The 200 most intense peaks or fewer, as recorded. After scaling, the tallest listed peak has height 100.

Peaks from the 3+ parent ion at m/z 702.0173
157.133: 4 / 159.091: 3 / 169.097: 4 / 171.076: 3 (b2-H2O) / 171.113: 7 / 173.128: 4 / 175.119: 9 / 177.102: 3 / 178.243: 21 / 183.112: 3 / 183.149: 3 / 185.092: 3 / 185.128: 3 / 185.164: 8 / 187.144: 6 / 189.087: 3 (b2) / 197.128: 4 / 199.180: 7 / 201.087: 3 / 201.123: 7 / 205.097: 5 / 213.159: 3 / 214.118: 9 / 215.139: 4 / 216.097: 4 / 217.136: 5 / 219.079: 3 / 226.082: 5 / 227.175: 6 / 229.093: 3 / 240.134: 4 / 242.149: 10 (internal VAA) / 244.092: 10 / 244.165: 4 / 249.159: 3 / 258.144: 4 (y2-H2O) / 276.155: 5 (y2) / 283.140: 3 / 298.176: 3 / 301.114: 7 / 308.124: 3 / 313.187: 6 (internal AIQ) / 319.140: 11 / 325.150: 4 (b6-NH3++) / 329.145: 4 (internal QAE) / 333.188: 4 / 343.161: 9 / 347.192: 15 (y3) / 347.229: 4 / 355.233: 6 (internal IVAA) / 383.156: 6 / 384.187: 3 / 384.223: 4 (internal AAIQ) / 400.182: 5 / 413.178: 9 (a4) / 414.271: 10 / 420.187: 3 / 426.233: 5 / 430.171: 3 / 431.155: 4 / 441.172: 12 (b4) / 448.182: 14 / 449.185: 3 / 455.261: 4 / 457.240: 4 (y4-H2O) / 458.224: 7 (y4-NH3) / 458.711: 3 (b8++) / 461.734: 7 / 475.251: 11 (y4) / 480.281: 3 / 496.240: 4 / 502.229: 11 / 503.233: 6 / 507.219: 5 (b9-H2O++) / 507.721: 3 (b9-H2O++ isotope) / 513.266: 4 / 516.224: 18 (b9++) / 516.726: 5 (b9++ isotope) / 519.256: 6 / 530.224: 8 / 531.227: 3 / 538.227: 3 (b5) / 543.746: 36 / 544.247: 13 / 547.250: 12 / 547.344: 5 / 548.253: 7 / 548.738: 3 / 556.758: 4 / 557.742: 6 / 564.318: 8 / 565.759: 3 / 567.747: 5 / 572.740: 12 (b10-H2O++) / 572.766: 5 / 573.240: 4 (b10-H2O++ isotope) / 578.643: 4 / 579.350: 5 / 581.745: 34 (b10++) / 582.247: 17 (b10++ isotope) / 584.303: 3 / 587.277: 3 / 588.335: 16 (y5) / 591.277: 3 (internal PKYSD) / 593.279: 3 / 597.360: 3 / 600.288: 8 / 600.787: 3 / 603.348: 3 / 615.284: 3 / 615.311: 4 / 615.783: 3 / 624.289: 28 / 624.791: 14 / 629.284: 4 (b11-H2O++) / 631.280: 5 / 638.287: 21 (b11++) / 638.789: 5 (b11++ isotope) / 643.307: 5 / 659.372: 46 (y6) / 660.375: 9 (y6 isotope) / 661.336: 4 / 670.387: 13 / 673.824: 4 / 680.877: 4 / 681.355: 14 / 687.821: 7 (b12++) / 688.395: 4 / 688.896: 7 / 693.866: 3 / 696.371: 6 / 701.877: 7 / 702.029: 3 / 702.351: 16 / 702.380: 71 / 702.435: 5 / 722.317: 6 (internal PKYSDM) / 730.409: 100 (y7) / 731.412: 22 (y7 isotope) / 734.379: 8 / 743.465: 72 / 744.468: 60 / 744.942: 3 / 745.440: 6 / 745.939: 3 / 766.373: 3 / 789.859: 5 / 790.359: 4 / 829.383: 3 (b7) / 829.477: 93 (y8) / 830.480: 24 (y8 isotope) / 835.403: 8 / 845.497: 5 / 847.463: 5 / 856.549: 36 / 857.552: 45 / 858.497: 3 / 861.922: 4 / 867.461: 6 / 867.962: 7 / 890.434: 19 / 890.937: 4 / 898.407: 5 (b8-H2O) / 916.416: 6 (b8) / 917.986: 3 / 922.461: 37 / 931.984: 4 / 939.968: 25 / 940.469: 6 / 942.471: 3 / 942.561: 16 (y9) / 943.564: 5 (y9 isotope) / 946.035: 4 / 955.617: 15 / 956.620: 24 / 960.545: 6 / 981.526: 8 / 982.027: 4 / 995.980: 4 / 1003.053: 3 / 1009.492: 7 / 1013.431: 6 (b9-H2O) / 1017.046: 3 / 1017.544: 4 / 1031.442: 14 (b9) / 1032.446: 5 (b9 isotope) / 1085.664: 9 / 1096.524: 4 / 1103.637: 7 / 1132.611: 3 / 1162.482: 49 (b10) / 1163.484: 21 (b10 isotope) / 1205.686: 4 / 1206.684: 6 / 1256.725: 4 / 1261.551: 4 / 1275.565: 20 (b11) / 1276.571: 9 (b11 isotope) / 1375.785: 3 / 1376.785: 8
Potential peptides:
  STDHPKYSDMIVAAIQAEK - 99%
Mods: none
Precursor mass error: -0.3 ppm
Share of listed intensity explained: 37%
Taxon: Homo sapiens
Order not shown by the fragments: S1-T2, D3-H4, K6-Y7, E18-K19
Likely interfering peptide: FGNEVIPVTVTVK (2+, m/z 701.90): b2 at 205.097; b3 at 319.140; y3 at 347.229; b4 at 448.182; b5 at 547.250; y5 at 547.344; y7 at 743.465; y8 at 856.549; y9 at 955.617

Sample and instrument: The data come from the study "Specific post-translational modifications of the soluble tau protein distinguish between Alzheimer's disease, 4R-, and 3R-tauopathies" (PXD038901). Source organism: Homo sapiens. Sarkosyl fractionation of cortex; soluble tau immunoprecipitated (HJ8.7), insoluble pellet urea-solubilised; trypsin digestion; nanoLC C18, Orbitrap Fusion Lumos, DDA HCD for PTMs and SureQuant PRM with AQUA peptides for isoforms. Conditions of this sample: material: post mortem brain cortex. Digestion protease: trypsin. The mass spectrometer used was Orbitrap Fusion Lumos, with HCD as the fragmentation method.